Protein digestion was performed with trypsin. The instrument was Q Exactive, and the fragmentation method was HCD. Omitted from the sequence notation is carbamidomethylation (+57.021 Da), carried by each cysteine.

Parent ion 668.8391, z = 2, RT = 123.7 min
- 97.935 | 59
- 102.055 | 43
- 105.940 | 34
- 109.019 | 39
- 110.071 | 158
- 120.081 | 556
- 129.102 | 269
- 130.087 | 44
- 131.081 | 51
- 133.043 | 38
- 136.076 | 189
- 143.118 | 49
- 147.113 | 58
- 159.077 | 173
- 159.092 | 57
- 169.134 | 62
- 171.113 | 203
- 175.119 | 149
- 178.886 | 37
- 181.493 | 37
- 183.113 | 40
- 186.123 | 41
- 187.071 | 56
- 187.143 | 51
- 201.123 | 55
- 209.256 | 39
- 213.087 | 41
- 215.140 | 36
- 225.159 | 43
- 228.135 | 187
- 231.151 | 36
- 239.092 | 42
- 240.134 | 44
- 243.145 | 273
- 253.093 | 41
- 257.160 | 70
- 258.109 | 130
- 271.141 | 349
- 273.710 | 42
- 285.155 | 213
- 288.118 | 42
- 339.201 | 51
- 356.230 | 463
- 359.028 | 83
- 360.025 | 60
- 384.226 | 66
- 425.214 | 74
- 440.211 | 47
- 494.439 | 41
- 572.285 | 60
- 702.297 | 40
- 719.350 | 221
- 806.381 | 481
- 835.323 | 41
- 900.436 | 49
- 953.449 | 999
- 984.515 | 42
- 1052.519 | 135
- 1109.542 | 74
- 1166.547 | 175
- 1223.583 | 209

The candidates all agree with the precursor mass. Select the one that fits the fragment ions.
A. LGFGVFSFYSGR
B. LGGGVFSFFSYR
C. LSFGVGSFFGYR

Candidate B: LGGGVFSFFSYR. Tally of matched b and y ions: 4 for A, 13 for B and 3 for C.

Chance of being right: 99%
Fragment matches: 953.449 is y7, 120.081 is immonium F, 806.381 is y6, 356.230 is a5, 271.141 is int. GGGV, 719.350 is y5, 285.155 is b4, 1223.583 is y11, 171.113 is b2, 136.076 is immonium Y, 228.135 is b3, 175.119 is y1, 1052.519 is y8, 1109.542 is y9, 425.214 is y3, 257.160 is a4, 384.226 is b5, 572.285 is y4, 143.118 is a2